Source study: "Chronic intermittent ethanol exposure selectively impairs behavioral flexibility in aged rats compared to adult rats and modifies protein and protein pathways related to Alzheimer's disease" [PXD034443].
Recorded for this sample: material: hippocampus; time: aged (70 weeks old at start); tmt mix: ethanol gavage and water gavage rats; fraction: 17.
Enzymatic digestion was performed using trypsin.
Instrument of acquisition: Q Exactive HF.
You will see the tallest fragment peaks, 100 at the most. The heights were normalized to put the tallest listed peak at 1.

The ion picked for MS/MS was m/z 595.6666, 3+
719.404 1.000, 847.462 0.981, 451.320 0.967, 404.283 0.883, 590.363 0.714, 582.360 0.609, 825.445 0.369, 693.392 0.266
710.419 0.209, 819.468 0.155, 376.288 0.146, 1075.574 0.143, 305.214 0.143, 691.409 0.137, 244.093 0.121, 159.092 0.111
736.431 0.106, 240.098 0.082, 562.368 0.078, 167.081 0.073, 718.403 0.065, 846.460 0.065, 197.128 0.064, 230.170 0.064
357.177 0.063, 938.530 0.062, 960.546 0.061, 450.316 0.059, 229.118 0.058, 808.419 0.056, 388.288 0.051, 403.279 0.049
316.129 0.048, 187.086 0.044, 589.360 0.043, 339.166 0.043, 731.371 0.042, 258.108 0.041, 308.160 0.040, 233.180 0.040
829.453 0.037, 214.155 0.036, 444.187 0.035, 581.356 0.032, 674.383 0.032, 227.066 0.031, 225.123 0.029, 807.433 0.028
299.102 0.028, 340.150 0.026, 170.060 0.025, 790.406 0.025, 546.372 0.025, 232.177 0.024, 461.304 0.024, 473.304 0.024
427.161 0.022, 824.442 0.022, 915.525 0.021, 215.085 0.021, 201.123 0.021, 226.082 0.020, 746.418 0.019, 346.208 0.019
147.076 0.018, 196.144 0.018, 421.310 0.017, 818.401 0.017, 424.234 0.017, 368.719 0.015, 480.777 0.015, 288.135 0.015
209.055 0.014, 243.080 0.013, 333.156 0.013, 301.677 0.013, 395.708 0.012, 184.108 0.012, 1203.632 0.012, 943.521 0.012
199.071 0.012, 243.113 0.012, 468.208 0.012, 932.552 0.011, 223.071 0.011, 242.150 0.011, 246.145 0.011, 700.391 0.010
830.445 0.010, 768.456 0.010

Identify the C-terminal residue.
Lysine, written K.

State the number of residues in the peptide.
9 amino acid residues.

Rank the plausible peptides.
* [TMTpro]-VWEQIDQMK[TMTpro] 99%

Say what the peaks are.
159.092 -> imm(W); 201.123 -> internal ID-CO; 214.155 -> internal QI-CO; 229.118 -> internal ID; 240.098 -> internal EQ-H2O; 242.150 -> internal QI; 244.093 -> internal DQ; 258.108 -> internal EQ; 288.135 -> internal WE-CO; 305.214 -> whole tag; 316.129 -> internal WE; 357.177 -> internal QID; 376.288 -> a1+; 404.283 -> b1+; 444.187 -> internal WEQ; 451.320 -> y1+; 562.368 -> a2+; 582.360 -> y2+; 590.363 -> b2+; 691.409 -> a3+; 693.392 -> y3-NH3+; 710.419 -> y3+; 719.404 -> b3+; 807.433 -> y4-H2O+; 808.419 -> y4-NH3+; 819.468 -> a4+; 825.445 -> y4+; 829.453 -> b4-H2O+; 847.462 -> b4+; 932.552 -> a5+; 938.530 -> y5+; 943.521 -> b5-NH3+; 960.546 -> b5+; 1075.574 -> b6+; 1203.632 -> b7+

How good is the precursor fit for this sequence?
The m/z calculates to 595.6669, so the error is -0.5 ppm.

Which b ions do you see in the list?
b1, b2, b3, b4, b5, b6 and b7.

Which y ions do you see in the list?
y1, y2, y3, y4 and y5.

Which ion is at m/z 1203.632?
The ion at m/z 1203.632 is b7+, corresponding to the first 7 residues (VWEQIDQ), charge 1+.